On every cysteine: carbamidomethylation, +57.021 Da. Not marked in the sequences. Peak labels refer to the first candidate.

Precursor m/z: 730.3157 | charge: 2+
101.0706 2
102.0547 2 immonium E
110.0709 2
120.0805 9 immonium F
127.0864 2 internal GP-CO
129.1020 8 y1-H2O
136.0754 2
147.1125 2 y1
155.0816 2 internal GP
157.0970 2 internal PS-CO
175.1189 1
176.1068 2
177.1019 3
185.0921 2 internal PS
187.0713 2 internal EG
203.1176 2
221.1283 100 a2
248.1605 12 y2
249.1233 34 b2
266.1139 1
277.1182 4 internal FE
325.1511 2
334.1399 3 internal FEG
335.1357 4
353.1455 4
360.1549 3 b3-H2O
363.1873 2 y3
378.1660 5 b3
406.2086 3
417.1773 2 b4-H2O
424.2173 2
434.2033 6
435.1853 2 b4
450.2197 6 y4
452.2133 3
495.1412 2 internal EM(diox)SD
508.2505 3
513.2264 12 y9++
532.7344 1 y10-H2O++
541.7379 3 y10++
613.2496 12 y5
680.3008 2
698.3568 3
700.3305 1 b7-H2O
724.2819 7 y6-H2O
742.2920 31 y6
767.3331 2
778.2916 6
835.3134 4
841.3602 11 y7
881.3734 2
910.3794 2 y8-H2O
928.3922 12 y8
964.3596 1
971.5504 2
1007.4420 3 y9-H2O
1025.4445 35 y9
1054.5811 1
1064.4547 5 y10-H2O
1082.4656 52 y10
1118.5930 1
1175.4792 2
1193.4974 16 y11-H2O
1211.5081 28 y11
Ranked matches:
  TFEGPSVEM(diox)SDTK | fairly high, 90%
Modifications: dioxidation on M9
Molecular formula: C60H94N14O26S
Monoisotopic mass: 1458.6184 Da
Precursor error: -1.1 ppm
Explained intensity: 87%
Backbone bonds with an ion: 11 of 12
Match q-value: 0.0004
Precursor neutral mass: 1458.617 Da
Order taken from the database: T1-F2

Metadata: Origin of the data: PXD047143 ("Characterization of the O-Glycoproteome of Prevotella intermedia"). Derived from Prevotella intermedia ATCC 25611 = DSM 20706. Sample details: strain: ATCC 25611. Protease for the digest: trypsin. The mass spectrometer used for acquisition was Orbitrap Fusion Lumos.